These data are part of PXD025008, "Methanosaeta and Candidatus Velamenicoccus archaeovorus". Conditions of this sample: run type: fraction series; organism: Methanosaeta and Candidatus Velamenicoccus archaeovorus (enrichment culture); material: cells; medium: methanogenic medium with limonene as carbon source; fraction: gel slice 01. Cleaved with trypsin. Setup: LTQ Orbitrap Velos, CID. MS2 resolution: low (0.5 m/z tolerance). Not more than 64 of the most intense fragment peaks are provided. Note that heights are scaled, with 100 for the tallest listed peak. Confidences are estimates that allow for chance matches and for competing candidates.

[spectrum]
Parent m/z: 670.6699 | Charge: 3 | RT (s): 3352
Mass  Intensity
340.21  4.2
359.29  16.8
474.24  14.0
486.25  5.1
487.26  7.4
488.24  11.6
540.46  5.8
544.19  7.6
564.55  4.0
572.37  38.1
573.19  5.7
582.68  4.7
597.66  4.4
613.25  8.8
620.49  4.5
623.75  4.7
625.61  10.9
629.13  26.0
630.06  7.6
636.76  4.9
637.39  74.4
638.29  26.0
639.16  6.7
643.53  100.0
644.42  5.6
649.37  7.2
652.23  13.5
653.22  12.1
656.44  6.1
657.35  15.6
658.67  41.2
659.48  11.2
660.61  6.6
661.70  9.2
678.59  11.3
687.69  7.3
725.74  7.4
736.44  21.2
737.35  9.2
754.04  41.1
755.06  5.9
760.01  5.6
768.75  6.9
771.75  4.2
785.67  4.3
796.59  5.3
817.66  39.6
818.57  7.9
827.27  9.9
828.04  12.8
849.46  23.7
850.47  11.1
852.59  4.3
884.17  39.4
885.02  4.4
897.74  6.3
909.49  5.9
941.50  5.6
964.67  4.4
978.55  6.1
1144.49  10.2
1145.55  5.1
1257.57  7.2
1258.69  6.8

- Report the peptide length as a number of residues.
  17 amino acid residues.

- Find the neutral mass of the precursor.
  Neutral mass = 3 × (m/z − 1.00728) = 2008.988 Da.

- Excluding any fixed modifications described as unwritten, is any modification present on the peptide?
  Yes, it carries oxidation on M4.

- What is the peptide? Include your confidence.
  * QDLM[+15.9949]GISREDLVYDIAR [secure]

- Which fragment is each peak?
  340.21 b3-NH3+, 359.29 y3+, 474.24 y4+, 486.25 b4-H2O+, 487.26 b4-NH3+, 572.37 b10-H2O++, 625.61 y10++, 629.13 b11-H2O++, 637.39 y5+, 638.29 y5+ M+1, 656.44 b6-H2O+, 657.35 b6-NH3+, 678.59 b12-H2O++, 736.44 y6+, 737.35 y6+ M+1, 754.04 y13++, 817.66 b14-H2O++, 827.27 y14++, 849.46 y7+, 850.47 y7+ M+1, 884.17 y15++, 909.49 b16-H2O++, 941.50 y16++, 964.67 y8+, 1144.49 b10-NH3+, 1145.55 b10-NH3+ M+1, 1257.57 b11-NH3+, 1258.69 b11-NH3+ M+1